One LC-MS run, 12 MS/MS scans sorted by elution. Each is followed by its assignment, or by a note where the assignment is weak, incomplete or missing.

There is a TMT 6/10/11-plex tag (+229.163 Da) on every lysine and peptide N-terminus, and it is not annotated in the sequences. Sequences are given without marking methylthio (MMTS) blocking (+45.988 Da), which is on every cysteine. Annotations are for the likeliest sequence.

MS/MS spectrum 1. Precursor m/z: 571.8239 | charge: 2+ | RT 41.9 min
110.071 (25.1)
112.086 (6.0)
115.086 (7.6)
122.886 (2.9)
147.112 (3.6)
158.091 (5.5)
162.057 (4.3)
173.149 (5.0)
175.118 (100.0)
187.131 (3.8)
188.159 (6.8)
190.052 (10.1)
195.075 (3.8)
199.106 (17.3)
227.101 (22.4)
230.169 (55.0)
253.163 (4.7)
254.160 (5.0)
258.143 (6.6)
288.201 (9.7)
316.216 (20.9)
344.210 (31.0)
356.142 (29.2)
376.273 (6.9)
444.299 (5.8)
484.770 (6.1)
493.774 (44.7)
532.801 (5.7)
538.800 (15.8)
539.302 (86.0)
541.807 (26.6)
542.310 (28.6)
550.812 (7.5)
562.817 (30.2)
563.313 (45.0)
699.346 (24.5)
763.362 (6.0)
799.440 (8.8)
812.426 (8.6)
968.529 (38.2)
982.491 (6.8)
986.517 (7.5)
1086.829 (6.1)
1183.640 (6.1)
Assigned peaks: no assignments
Candidates, best first: unassigned

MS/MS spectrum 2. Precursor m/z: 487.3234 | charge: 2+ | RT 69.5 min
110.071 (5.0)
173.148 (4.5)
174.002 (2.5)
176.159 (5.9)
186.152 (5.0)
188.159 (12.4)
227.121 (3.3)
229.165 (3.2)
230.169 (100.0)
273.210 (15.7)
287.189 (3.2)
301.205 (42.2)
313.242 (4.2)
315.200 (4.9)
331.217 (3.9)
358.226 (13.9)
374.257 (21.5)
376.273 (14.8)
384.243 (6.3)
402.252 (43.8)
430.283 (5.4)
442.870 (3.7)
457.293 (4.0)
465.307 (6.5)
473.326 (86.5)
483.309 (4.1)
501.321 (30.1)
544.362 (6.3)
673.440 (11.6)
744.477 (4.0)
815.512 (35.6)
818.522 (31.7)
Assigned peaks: no assignments
Candidates, best first: no reliable match

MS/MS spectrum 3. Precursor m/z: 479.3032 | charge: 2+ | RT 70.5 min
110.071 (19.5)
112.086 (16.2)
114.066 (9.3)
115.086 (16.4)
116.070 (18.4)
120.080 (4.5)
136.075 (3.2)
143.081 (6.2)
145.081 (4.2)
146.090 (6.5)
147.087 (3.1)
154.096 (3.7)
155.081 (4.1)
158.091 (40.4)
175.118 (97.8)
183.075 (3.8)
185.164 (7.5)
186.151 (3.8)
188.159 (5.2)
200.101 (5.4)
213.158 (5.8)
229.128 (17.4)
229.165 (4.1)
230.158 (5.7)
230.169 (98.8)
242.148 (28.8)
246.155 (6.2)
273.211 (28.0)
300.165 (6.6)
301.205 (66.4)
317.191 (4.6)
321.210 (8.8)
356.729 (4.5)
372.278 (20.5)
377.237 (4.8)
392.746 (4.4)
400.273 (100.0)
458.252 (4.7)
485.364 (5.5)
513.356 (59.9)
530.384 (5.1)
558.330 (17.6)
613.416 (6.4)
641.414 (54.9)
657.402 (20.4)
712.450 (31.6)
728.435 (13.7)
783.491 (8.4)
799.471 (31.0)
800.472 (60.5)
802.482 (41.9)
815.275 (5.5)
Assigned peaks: 112.086: immonium R-NH3, 115.086: int(AA-CO), 143.081: int(AA), 158.091: y1-NH3, 175.118: y1, 185.164: int(VL-CO), 200.101: int(QA), 213.158: int(VL), 229.128: y2-NH3, 230.169: whole tag, 242.148: int(LQ), 246.155: y2, 273.211: a1, 300.165: y3-NH3, 301.205: b1, 317.191: y3, 372.278: a2, 400.273: b2, 485.364: a3, 513.356: b3, 558.330: y5, 613.416: a4, 641.414: b4, 657.402: y6, 712.450: b5, 783.491: b6
Candidates, best first:
1. AVLQAAR, fair

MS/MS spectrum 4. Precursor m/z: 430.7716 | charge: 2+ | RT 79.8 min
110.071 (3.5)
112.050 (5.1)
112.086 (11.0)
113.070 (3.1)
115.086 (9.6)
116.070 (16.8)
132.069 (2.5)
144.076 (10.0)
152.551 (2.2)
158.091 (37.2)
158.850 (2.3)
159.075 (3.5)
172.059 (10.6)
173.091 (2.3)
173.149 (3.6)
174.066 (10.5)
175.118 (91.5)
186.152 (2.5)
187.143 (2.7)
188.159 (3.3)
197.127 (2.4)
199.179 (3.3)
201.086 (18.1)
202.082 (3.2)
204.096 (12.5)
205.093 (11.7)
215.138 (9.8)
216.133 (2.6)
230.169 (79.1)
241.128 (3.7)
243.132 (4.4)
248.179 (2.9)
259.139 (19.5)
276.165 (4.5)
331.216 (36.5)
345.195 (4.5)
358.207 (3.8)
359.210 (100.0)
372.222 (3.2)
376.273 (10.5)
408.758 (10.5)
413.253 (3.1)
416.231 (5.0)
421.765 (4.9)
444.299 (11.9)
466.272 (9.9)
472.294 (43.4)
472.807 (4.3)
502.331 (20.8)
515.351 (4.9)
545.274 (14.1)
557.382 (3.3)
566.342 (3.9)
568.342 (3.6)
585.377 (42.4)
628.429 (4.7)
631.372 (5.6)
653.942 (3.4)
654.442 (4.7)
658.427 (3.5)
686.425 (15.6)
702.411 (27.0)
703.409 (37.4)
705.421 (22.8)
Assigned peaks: no assignments
Candidates, best first: unidentified

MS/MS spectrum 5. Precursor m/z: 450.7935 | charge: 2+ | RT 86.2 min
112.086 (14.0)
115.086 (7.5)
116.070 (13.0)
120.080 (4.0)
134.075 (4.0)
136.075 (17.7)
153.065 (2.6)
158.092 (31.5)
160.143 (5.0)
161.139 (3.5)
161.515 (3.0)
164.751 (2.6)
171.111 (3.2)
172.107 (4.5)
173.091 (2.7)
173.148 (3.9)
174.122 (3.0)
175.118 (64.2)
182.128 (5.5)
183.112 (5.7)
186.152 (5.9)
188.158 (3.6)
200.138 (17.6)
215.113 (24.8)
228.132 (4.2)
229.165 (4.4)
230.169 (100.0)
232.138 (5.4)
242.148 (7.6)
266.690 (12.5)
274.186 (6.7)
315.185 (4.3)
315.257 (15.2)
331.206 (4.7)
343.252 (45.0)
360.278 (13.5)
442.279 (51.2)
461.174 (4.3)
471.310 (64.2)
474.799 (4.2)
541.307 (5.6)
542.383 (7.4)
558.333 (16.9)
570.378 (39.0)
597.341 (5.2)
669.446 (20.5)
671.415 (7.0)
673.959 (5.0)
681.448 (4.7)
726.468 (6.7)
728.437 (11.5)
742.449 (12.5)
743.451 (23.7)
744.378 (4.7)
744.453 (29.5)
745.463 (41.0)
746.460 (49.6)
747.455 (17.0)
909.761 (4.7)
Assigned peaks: no assignments
Candidates, best first: unassigned

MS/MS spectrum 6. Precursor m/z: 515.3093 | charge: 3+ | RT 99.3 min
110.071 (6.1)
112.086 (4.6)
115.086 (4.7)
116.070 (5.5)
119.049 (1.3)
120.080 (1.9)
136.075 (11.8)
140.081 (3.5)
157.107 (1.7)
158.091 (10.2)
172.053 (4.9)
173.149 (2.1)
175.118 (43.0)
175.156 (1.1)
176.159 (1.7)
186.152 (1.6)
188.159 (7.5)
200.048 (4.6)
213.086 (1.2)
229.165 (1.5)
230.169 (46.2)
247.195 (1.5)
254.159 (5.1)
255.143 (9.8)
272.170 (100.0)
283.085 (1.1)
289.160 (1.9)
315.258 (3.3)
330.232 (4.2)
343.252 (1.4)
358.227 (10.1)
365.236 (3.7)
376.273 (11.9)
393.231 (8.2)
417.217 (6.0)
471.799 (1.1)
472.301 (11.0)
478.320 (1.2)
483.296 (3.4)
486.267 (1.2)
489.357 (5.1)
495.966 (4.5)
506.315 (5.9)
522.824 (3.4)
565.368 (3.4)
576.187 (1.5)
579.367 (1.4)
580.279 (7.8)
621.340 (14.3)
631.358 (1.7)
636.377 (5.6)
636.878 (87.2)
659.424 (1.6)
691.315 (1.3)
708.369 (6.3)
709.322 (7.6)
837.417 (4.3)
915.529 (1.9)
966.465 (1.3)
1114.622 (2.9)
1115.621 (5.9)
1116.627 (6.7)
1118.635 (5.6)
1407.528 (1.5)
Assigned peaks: 112.086: immonium R-NH3, 157.107: y1-H2O, 158.091: y1-NH3, 175.118: y1, 213.086: int(DP), 230.169: whole tag, 254.159: y2-H2O, 255.143: y2-NH3, 272.170: y2, 330.232: a1, 358.227: b1, 472.301: b4++, 522.824: b5++, 579.367: b6++, 636.878: b7++
Candidates, best first:
1. QLKDTLDPR, good

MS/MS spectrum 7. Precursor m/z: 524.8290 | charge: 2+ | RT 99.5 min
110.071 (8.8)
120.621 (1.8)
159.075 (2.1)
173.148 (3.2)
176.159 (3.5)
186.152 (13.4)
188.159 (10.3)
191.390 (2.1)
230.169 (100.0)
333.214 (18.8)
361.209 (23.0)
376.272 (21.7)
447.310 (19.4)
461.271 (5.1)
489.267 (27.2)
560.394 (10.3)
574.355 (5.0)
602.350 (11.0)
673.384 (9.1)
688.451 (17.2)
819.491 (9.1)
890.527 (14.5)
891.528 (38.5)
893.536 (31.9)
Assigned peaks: no assignments
Candidates, best first: unassigned

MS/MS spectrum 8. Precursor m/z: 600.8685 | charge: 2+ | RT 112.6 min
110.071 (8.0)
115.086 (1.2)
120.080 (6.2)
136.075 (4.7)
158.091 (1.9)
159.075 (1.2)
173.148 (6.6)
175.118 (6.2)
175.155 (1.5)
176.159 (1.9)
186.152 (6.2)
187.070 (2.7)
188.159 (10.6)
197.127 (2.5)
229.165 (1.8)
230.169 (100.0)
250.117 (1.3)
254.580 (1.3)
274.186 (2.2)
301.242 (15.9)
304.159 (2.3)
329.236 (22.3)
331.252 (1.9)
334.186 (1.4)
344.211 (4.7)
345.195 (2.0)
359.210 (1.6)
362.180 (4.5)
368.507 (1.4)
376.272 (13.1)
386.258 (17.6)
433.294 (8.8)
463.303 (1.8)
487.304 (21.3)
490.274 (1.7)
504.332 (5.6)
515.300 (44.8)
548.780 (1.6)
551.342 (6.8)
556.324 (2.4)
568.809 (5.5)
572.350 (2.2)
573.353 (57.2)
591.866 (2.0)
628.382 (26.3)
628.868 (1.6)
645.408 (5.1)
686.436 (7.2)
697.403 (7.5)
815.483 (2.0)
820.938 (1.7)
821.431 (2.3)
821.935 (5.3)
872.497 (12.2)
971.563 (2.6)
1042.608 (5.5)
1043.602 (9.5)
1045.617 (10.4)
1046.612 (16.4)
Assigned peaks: no assignments
Candidates, best first: unidentified

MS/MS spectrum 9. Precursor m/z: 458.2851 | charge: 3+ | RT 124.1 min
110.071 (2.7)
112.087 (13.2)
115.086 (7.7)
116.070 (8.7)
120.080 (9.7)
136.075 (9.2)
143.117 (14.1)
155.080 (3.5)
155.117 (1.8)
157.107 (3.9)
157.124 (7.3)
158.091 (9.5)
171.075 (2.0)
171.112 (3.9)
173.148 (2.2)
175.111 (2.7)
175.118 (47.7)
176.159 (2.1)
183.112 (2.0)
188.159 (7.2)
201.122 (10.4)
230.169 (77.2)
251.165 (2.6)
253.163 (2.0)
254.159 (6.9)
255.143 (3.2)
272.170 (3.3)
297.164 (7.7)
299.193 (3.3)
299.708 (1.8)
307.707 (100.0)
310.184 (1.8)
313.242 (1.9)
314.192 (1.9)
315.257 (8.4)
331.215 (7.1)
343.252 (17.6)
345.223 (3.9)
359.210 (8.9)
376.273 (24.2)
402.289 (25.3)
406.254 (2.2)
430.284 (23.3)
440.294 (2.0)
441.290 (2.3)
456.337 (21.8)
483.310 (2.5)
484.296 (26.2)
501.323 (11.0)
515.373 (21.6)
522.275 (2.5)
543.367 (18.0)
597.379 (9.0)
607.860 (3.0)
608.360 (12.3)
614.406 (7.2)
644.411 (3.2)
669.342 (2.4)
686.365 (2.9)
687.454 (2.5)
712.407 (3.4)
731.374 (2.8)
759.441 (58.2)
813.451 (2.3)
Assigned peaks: 112.087: immonium R-NH3, 157.107: y1-H2O, 158.091: y1-NH3, 175.118: y1, 230.169: whole tag, 315.257: a1, 343.252: b1, 402.289: a2, 430.284: b2, 483.310: b3-H2O, 501.323: b3, 614.406: b4, 759.441: y6
Candidates, best first:
1. ISAIQVLMLR, speculative
2. LSLDARSLLR, speculative
The fragments do not clearly separate these candidates.

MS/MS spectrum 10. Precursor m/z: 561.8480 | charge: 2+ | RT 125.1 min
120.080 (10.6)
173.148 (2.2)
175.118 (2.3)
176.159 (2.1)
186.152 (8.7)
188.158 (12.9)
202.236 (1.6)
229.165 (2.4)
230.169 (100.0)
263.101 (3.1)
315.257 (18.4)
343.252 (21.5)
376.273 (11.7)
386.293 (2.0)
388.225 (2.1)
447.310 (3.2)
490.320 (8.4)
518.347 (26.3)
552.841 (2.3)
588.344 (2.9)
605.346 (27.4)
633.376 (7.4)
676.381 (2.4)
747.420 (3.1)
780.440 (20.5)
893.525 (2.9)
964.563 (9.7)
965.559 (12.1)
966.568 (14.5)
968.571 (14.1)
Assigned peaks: no assignments
Candidates, best first: unidentified

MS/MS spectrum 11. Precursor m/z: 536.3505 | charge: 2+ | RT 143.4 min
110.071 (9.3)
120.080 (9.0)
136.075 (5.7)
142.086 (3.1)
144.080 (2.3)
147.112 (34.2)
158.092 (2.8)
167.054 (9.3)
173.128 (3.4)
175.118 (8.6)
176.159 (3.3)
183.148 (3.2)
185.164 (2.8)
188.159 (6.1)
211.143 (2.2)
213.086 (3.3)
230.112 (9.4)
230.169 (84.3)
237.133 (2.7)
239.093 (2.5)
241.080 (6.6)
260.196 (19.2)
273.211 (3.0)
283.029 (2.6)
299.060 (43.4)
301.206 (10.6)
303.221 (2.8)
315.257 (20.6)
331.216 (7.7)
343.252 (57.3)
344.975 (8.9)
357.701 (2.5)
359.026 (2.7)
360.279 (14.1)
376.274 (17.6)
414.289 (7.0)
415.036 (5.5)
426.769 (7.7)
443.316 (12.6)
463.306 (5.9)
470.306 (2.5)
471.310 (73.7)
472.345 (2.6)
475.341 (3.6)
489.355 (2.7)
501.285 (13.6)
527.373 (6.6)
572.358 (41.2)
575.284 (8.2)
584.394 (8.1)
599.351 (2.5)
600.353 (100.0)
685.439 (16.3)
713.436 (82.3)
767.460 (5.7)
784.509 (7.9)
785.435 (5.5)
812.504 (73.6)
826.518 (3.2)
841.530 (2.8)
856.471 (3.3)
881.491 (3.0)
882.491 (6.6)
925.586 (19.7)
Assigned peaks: no assignments
Candidates, best first: unidentified

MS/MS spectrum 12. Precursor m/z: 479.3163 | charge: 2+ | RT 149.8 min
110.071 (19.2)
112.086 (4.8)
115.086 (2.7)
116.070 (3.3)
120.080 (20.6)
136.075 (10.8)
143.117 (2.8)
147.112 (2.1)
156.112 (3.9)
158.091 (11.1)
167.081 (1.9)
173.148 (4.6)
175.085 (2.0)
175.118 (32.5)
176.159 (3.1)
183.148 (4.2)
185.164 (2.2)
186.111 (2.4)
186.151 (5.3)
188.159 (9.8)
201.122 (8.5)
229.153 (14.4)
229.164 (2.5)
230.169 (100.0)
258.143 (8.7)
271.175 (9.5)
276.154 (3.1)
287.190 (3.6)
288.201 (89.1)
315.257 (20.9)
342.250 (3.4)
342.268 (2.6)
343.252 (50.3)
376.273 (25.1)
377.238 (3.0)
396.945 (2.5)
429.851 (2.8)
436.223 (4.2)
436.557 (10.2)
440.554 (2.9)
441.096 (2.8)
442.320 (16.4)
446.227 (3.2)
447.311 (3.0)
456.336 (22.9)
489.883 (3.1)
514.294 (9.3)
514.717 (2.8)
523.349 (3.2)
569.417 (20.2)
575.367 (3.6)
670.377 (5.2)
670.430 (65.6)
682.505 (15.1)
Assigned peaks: no assignments
Candidates, best first: no reliable match

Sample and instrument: The study covers Mus musculus and Rattus norvegicus. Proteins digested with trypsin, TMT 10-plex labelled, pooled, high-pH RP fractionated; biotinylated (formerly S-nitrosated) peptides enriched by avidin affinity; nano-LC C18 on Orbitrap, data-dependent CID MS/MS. Digestion protease: trypsin. Acquisition was done on Q Exactive HF.